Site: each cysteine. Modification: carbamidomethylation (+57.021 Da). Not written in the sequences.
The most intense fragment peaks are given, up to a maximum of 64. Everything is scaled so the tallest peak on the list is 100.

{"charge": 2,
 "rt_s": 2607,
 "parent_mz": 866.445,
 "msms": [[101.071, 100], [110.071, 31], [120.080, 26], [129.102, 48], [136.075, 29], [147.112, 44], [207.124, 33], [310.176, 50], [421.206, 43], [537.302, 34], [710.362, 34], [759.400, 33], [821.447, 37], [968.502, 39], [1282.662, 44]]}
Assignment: QSPHSNLFGVQVQYK - 0.99
Modified residues: none
Monoisotopic mass: 1730.8740 Da
Cleavages seen: 7 of 14
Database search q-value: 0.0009
Protein's organism: Homo sapiens
Neutral mass: 1730.875 Da
Order not fixed by the main ion series: Q1-P3, S5-L7, G9-Q11, V12-Q13
Ion assignments:
101.07  a1
110.07  imm(H)
120.08  imm(F)
129.10  y1-H2O
136.08  imm(Y)
147.11  y1
310.18  y2
421.21  y3-NH3
537.30  y4
710.36  y12(2+)
821.45  y7
968.50  y8
1282.66  y11

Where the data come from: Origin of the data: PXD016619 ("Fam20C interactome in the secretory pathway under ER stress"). The biological source of the sample is Homo sapiens. Recorded for this sample: strain: HepG2; material: cells; genotype: FLAG-tagged Fam20C overexpression; extract: anti-FLAG immunoprecipitation, in-gel digest. Digestion was done with trypsin. Spectra from Q Exactive, fragmentation method HCD.